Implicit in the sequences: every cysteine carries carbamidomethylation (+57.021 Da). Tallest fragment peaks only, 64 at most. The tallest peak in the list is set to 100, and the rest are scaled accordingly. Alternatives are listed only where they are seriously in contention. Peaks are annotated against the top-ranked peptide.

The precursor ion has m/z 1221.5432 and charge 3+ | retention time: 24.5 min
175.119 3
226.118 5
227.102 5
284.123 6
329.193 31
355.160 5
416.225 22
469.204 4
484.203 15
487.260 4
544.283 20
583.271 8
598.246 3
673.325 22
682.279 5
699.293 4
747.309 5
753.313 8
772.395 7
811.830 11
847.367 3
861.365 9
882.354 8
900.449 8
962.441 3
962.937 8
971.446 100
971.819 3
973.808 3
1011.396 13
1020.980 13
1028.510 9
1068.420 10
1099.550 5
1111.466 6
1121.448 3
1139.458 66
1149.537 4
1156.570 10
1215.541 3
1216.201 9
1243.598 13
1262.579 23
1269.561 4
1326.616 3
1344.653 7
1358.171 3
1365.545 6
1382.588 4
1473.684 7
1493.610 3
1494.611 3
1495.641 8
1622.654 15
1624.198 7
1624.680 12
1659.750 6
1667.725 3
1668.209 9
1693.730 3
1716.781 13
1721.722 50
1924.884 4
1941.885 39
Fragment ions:
* 175.119 = y1 +R
* 329.193 = y3 +PG
* 416.225 = y4 +S
* 487.260 = y5 +A
* 544.283 = y6 +G
* 673.325 = y7 +E
* 772.395 = y8 +V
* 900.449 = y9 +Q
* 1028.510 = y10 +Q
* 1099.550 = y11 +A
* 1156.570 = y12 +G
* 1243.598 = y13 +S
* 1344.653 = y14 +T
* 1473.684 = y15 +E
* 1659.750 = y17 +GE
* 1716.781 = y18 +G
* 1941.885 = y20 +PQ
* 971.446 = y20(2+)
* 1020.980 = y21(2+) +V
* 1149.537 = y24(2+) +GAE
* 1262.579 = y26(2+) +PE
* 1326.616 = y28(2+) +GA
* 682.279 = b7
* 753.313 = b8 +A
* 882.354 = b9 +E
* 1011.396 = b10 +E
* 1068.420 = b11 +G
* 1139.458 = b12 +A
* 1365.545 = b14 +PE
* 1493.610 = b16 +GA
* 747.309 = b16(2+)
* 1622.654 = b17 +E
* 811.830 = b17(2+)
* 1721.722 = b18 +V
* 861.365 = b18(2+)
* 1495.641 = b31(2+)
* 1624.198 = b34(2+) +EGA
* 1667.725 = b35(2+) +S
* 962.441 = y20-H2O(2+)
* 962.937 = y20-NH3(2+)
* 1121.448 = b12-H2O
* 1111.466 = a12
* 1693.730 = a18
* 1215.541 = precursor-H2O(3+)
* 226.118 = int(PQ)
* 227.102 = int(PE)
* 284.123 = int(PEG)
* 355.160 = int(EGAP)
* 469.204 = int(PQGGE)
* 484.203 = int(PEGAE)
* 583.271 = int(PEGAEV)
* 598.246 = int(PQGGEE)
* 1494.611 = b16 M+1
Candidates, best first: {"GAHGETEAEEGAPEGAEVPQGGEETSGAQQVEGASPGR": 0.99}
Modified residues: none
Calculated monoisotopic mass: 3661.6000 Da
Explained intensity: 92%
Cleavages seen: 26 of 37

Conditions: Proteins were cut into peptides with trypsin. MS2 fragmentation method: HCD.